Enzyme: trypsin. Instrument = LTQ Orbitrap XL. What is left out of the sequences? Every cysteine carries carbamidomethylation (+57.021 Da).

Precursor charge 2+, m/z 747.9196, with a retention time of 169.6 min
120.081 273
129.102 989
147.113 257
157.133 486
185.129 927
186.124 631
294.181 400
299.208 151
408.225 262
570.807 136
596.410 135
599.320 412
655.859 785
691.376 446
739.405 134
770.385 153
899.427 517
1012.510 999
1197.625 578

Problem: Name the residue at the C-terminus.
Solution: It is lysine (K).

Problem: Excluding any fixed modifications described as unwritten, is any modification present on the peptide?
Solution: No modifications to list.

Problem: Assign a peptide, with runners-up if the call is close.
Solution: LALGKLENTFNFK 0.99

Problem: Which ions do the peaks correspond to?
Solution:
| m/z | ion |
|---|---|
| 1012.51 | y_8 |
| 129.10 | y_1-H2O |
| 185.13 | b_2 |
| 655.86 | y_11 2+ |
| 186.12 | internal-GK |
| 1197.63 | y_10 |
| 899.43 | y_7 |
| 157.13 | a_2 |
| 691.38 | y_12 2+ |
| 599.32 | y_10 2+ |
| 294.18 | y_2 |
| 120.08 | immonium F |
| 408.23 | y_3 |
| 147.11 | y_1 |
| 770.39 | y_6 |
| 299.21 | internal-LGK |
| 570.81 | y_9 2+ |
| 596.41 | b_6 |
| 739.41 | precursor-NH3 2+ |

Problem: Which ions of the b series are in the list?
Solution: b2 and b6.